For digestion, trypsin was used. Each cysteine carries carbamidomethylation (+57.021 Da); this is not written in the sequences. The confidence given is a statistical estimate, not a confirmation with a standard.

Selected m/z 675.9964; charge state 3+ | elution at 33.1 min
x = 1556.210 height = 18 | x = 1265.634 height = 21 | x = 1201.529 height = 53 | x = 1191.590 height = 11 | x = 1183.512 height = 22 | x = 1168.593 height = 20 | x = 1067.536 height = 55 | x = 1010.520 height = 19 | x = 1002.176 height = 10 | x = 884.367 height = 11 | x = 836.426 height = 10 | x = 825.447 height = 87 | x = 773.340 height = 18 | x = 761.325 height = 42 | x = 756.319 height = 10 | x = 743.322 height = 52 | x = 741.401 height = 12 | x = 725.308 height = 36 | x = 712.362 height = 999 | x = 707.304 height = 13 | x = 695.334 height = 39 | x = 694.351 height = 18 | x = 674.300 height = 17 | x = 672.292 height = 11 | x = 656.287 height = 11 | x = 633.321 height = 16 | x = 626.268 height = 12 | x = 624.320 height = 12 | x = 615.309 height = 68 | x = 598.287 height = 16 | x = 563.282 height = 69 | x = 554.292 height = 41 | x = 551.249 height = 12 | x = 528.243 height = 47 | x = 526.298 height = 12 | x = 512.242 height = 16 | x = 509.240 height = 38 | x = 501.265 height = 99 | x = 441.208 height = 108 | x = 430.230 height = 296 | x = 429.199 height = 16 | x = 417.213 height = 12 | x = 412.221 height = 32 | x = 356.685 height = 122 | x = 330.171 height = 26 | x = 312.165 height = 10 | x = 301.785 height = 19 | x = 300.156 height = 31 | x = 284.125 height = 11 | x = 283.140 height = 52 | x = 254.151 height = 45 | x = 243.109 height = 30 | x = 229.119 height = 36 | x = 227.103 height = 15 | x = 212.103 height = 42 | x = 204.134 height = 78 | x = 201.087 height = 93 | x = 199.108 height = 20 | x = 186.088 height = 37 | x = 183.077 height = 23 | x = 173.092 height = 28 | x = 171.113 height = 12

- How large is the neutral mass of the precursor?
  The m/z less the proton mass (1.00728), all multiplied by 3, is 2024.967 Da.

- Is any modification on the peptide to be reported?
  Nope.

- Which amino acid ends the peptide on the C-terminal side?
  Lysine (K)

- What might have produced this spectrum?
  1. EAVETGSSPTGGQIPNAPEGK (99%)

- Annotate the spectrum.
  y7 (712.36), y4 (430.23), y7^2 (356.69), int. PTGGQ (441.21), y5 (501.27), b2 (201.09), y8 (825.45), y2 (204.13), y6 (615.31), y11 (1067.54), b13 (1201.53), b8-H2O (743.32), int. PNA (283.14), int. PN (212.10), b8 (761.33), int. PTGGQI (554.29), y7-NH3 (695.33), int. GQ (186.09), int. VE (229.12), y4-H2O (412.22), b3 (300.16), int. GGQ (243.11), a2 (173.09), b2-H2O (183.08), b13-H2O (1183.51), y13 (1265.63), int. PT (199.11), y12 (1168.59), y10 (1010.52), y7-H2O (694.35), b7 (674.30), y6-NH3 (598.29), b5-H2O (512.24), b4 (429.20), y13^2 (633.32), int. PE (227.10), int. AV (171.11), y13-H2O^2 (624.32), b7-H2O (656.29), int. PEG (284.13)

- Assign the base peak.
  The annotation at m/z 712.362 is y7, which stands for the last 7 residues (PNAPEGK), charge 1+.

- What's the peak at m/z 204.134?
  The ion y2 gives the peak at m/z 204.134; it corresponds to the last 2 residues (GK), charge 1+.

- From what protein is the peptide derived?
  Uncharacterized protein (SMACR_08786, A0A8S8ZN36), residues 82 to 102.

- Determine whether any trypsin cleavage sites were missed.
  Missed sites: 0.